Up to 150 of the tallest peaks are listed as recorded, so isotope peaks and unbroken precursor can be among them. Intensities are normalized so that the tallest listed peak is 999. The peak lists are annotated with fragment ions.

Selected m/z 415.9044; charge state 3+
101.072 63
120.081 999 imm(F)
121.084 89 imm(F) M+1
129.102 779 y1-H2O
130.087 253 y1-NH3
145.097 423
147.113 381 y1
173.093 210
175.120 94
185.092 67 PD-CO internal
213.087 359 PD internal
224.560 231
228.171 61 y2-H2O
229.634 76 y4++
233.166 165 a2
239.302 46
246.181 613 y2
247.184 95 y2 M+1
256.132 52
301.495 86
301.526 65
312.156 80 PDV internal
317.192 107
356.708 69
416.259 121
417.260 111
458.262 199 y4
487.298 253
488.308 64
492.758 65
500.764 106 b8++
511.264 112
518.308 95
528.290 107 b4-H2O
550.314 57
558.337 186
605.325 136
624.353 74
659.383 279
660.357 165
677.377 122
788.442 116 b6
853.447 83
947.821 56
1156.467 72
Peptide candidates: {"FLRENKPDVK": "probable, 90%"}
Monoisotopic mass: 1244.6877 Da
Precursor error: +2.9 ppm
Explained intensity: 57%
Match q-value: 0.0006
Measured neutral mass: 1244.691 Da
Residues whose order the peaks leave open: F1-K6, P7-D8

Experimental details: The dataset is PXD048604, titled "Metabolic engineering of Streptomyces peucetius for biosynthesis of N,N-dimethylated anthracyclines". In terms of species, the sample is from Streptomyces peucetius subsp. caesius. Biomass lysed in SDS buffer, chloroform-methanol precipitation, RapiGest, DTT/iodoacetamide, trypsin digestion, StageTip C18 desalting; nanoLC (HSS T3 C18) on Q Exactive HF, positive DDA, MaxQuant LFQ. Enzymatic digestion was performed using trypsin. Which instrument and fragmentation? Q Exactive HF and HCD.